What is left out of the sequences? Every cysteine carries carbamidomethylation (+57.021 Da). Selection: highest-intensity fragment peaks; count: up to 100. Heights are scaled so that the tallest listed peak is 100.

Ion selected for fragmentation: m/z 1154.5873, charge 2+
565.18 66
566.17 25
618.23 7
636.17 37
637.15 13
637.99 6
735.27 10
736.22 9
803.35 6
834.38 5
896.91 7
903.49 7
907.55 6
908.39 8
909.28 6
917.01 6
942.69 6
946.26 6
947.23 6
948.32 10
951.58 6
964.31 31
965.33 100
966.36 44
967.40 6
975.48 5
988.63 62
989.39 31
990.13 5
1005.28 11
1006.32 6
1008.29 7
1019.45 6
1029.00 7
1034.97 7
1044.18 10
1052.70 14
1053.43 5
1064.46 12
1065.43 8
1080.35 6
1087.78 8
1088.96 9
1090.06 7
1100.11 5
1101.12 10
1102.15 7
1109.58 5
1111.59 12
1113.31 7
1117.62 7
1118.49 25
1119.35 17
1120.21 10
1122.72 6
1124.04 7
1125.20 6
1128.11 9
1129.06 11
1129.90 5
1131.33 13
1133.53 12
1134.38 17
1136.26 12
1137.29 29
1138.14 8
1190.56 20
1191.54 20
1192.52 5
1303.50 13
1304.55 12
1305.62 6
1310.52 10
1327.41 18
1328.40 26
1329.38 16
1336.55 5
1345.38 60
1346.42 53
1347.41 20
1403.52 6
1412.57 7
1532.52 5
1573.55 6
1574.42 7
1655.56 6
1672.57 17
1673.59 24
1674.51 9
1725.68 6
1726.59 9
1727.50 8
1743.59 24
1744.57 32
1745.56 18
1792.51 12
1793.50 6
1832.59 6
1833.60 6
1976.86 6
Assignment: GFQPSPYEVLGGGANVVAPGYTK
Confidence in the match: secure
Molecular formula: C106H158N26O32 | Theoretical neutral mass: 2307.1535 Da | Intensity explained: 34% | Backbone bonds with an ion: 11 of 22 | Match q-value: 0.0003 | Measured neutral mass: 2307.160 Da | Order not fixed by the main ion series: G1-F2, P4-V9, P19-K23
Assignments: y5+ 565.18; y5+ isotope 566.17; y6-H2O+ 618.23; y6+ 636.17; y6+ isotope 637.15; y7+ 735.27; y8+ 834.38; y9+ 948.32; y20++ 988.63; b9+ 1005.28; b9+ isotope 1006.32; y10+ 1019.45; y21++ 1052.70; b10+ 1118.49; b10+ isotope 1119.35; y12+ 1133.53; y13+ 1190.56; y14+ 1303.50; y14+ isotope 1304.55; b16+ 1573.55; b17-NH3+ 1655.56; b17+ 1672.57; b18-H2O+ 1725.68; b18-NH3+ 1726.59; b18-NH3+ isotope 1727.50; b18+ 1743.59; b18+ isotope 1744.57

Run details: Untargeted LC-MS runs of samples labelled Opuntia (prickly pear cactus), in two groups coded E and EndoR that were acquired on different occasions. Proteins were subjected to digestion with trypsin. Fragmentation used: CID. Expect fragment mass errors of up to 0.5 m/z.